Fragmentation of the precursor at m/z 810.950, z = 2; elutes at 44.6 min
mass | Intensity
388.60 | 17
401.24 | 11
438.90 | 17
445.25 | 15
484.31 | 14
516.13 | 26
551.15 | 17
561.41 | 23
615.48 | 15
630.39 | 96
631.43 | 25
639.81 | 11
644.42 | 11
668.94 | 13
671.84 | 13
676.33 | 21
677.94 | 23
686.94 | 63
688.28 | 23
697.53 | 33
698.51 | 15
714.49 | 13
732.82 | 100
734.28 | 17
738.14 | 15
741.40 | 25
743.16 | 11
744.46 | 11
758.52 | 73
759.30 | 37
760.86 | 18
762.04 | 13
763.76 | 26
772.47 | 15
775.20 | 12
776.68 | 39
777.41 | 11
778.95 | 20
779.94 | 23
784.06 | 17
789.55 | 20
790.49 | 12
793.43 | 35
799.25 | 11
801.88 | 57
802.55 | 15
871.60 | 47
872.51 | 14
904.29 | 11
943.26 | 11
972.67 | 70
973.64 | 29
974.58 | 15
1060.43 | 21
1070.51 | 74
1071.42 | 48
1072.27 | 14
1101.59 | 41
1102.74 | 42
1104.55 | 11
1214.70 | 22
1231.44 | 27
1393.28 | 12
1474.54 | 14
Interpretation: TFGTLETLKNAQAAR
Certainty: very high
Peak assignments:
y4+	445.25
y6+	630.39
y7+	758.52
y8+	871.60
y9+	972.67
y10+	1101.59
y11+	1214.70
y13++	686.94
parent-H2O++	801.88
y8+ iso1	872.51

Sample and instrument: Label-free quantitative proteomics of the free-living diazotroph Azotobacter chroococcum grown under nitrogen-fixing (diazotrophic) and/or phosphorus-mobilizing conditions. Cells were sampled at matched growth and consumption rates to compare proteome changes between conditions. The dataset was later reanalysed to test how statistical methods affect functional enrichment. Conditions of this sample: organism: Azotobacter chroococcum; strain: NCIMB 8003; material: cells. Proteins were cut into peptides with trypsin. MS2 spectra: CID, acquired on Orbitrap Fusion. Low-resolution MS/MS; allow 0.5 m/z on fragment masses.